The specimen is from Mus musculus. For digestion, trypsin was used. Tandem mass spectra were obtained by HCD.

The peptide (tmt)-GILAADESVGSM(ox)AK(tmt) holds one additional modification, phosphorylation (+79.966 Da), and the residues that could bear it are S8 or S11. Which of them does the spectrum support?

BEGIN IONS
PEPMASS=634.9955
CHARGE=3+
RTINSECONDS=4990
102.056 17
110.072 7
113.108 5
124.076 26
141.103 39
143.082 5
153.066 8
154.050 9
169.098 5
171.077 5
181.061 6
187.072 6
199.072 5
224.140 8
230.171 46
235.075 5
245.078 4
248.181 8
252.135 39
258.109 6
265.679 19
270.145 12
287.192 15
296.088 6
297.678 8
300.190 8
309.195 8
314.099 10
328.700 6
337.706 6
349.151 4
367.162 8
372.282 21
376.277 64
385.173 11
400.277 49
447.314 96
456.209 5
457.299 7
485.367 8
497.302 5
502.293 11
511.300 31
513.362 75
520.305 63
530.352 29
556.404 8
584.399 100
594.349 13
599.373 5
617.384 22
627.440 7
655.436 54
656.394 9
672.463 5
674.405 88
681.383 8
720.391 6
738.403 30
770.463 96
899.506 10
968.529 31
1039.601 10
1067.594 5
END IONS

The site is S8: (tmt)-GILAADES(ph)VGSM(ox)AK(tmt). The site that agrees with y4 at 681.383 and y5 at 738.403 is S8 and not S11.

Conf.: confident
Assignments: 102.056 Imm-E | 143.082 internal-AA | 187.072 internal-AD | 230.171 intact tag | 235.075 internal-SM(ox) | 245.078 internal-DE | 258.109 internal-AAD | 265.679 y3-CH4SO++ | 287.192 b1 | 297.678 y3++ | 372.282 a2 | 376.277 y1 | 400.277 b2 | 447.314 y2 | 485.367 a3 | 513.362 b3 | 530.352 y3-CH4SO | 556.404 a4 | 584.399 b4 | 594.349 y3 | 617.384 y4-CH4SO | 627.440 a5 | 655.436 b5 | 674.405 y5-CH4SO | 681.383 y4 | 720.391 y5-H2O | 738.403 y5 | 770.463 b6 | 899.506 b7 | 968.529 b8-H3PO4 | 1067.594 b9-H3PO4